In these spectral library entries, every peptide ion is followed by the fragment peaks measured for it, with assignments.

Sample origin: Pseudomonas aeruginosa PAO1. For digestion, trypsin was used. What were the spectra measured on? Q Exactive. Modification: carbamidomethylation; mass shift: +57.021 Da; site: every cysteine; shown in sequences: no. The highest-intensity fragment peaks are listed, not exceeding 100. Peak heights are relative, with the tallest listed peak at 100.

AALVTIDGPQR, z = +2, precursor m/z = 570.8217
155.081	2 <internal-GP>
157.133	11 <internal-AL-28>
158.092	2 <y1-17>
159.092	2
167.080	2
173.128	2 <internal-VT-28>
175.071	2
175.119	25 <y1>
185.128	6 <internal-AL>
185.164	17 <internal-LV-28>
187.144	11 <internal-TI-28>
195.076	2
197.128	6 <internal-TI-18>
199.107	2
201.123	7 <internal-VT>
209.092	2
211.144	20
213.159	8 <internal-LV>
215.138	6 <internal-TI>
226.118	6 <internal-PQ>
226.155	6
227.102	2
228.134	2
231.097	8
233.165	18
240.097	2
241.081	2
244.130	2
256.127	2
256.165	60 <b3>
257.126	2
261.157	8
265.118	2
284.170	2
287.134	2
292.129	2
296.196	3 <internal-LVT-18>
303.177	5 <y2>
314.205	2 <internal-LVT>
323.208	3
327.238	3 <a4>
339.202	8
346.973	2
355.231	4 <b4>
357.211	3
366.180	2
383.203	3 <y3-17>
391.193	2
400.233	4 <y3>
416.260	2
417.246	2
433.729	8
438.273	5 <b5-18>
440.223	6 <y4-17>
457.251	100 <y4>
488.282	3
490.261	2
490.781	3 <y9-18^2>
499.253	3
508.252	3
536.272	3
544.319	7
567.313	6
603.315	3
619.303	6
622.287	3
640.354	2
663.306	2
665.363	2
667.378	3
673.363	8
685.363	28 <y6>
687.330	2
692.349	5
725.907	8
726.401	9
742.378	2
744.389	2
747.361	14
751.342	3
768.402	2 <y7-18>
769.392	6
784.330	2
786.409	94 <y7>
797.413	2
815.424	6
862.383	2
865.475	3
866.465	10
867.455	9
880.381	17
883.392	6
885.477	35 <y8>
887.494	2
924.473	3
968.482	7
996.479	5
998.556	6 <y9>
1012.534	2
1128.593	10
How sure: 99%

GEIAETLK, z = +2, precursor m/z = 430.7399
159.076	86 <a2>
169.133	10
175.119	25
185.128	10 <internal-IA>
185.165	12
187.071	49 <b2>
189.087	19
215.138	14 <internal-TL>
300.602	12
302.135	17 <internal-AET>
361.243	16 <y3>
369.210	18
490.290	18 <y4>
561.323	100 <y5>
645.389	24
674.405	26 <y6>
How sure: 99%

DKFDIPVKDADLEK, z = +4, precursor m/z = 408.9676
158.093	3
159.092	4
169.133	75 <internal-PV-28>
173.129	4
175.118	18
187.144	33
197.128	10 <internal-PV>
201.123	7
209.092	7
215.138	5
221.128	5
226.118	30 <b2-18>
244.129	26 <b2>
258.144	15 <y2-18>
276.155	6 <y2>
296.660	5
302.099	6 <internal-DAD>
325.222	5 <internal-PVK>
331.208	5
338.852	20 <y9^3>
356.164	5
359.154	5
373.186	21 <b3-18>
389.239	10 <y3>
391.196	25 <b3>
419.192	23
430.192	8 <internal-KDAD>
459.253	9 <y8^2>
472.327	7
504.270	10 <y4>
506.224	100 <b4>
507.773	31 <y9^2>
601.363	20
619.302	9 <b5>
672.318	18 <y6-18>
690.327	32 <y6>
818.426	43 <y7>
917.498	6 <y8>
1151.309	7
How sure: 99%